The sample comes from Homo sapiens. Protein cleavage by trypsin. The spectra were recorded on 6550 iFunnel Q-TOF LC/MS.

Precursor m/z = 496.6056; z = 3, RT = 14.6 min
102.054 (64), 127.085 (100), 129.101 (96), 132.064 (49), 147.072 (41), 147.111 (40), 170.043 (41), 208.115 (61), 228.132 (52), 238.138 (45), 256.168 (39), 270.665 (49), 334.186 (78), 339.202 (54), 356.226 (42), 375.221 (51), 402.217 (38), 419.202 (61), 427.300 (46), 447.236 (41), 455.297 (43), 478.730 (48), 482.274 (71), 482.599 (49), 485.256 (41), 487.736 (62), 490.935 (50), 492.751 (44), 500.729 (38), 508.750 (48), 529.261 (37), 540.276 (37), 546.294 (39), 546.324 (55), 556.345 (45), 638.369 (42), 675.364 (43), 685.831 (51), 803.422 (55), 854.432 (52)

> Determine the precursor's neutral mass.
(m/z − 1.00728) × 3 = 1486.795 Da.

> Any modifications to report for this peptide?
Yes, it bears carbamylation on K9.

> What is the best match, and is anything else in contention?
KLNVTEQEK[Carbamyl]IDK
Confidence: 0.90

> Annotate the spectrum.
147.111: y1, 375.221: y3, 546.324: y4, 675.364: y5, 803.422: y6, 402.217: y6++, 356.226: b3, 455.297: b4, 556.345: b5, 129.101: y1-H2O, 508.750: y8-NH3++, 339.202: b3-NH3, 334.186: b6-H2O++, 427.300: a4, 490.935: precursor-NH3+++, 529.261: internal EK[Carbamyl]ID, 102.054: E immonium

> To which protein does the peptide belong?
Alpha-enolase (ENO1, P06733), residues 81 to 92.

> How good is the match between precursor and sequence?
Referenced to the computed m/z of 496.6070, the error is -2.8 ppm.